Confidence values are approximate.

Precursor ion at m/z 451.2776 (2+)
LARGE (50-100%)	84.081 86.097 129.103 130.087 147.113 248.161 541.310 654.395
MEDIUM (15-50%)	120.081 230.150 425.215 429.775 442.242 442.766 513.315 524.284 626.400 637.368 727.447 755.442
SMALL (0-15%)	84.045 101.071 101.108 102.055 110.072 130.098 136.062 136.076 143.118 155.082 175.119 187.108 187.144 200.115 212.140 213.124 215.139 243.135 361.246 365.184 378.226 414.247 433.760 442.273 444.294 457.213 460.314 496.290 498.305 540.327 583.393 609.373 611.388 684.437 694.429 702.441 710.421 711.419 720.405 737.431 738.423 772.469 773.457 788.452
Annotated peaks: 147.11 y1 +K, 248.16 y2 +T, 361.25 y3 +L, 541.31 b4, 654.40 b5 +L, 755.44 b6 +T, 378.23 b6^2, 129.10 y1-H2O, 130.09 y1-NH3, 230.15 y2-H2O, 524.28 b4-NH3, 637.37 b5-NH3, 737.43 b6-H2O, 738.42 b6-NH3, 143.12 a1, 513.32 a4, 626.40 a5, 727.45 a6, 442.27 parent-H2O^2, 442.77 parent-NH3^2, 187.14 internal-LT-CO, 215.14 internal-LT, 84.08 immonium K-NH3, 86.10 immonium L/I, 101.11 immonium K
Top hit: [Acetyl]-KVRDLTK (very likely)
Modified residues: acetylation on the N-terminus
Chemical formula: C39H72N12O12
Share of listed intensity explained: 73%
Neutral mass: 900.541 Da
Order taken from the database: K1-D4

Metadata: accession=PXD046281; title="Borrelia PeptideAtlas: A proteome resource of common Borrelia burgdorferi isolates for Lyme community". Species sampled: Borreliella burgdorferi.